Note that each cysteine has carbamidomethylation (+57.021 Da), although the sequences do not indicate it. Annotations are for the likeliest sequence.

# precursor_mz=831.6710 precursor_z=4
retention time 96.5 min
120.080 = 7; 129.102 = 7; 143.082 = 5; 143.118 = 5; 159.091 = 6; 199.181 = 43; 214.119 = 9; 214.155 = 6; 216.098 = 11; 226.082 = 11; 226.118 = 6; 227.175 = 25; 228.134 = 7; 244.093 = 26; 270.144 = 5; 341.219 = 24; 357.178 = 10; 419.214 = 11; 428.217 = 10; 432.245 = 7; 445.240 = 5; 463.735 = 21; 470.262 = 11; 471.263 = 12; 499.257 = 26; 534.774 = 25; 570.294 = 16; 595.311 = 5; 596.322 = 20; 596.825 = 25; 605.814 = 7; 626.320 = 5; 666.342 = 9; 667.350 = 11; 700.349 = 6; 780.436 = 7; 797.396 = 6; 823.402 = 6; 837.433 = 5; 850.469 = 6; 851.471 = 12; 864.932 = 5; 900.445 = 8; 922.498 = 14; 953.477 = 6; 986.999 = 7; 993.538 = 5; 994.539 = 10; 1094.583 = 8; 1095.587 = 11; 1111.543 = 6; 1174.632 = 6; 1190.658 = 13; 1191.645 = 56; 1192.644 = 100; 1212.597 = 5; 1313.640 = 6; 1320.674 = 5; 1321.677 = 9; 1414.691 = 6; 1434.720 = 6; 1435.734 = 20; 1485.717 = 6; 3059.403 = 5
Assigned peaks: nothing assigned
Best hit: no reliable match
Precursor neutral mass: 3322.655 Da

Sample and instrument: The proteins had been digested by trypsin. Ion dissociation was performed by HCD.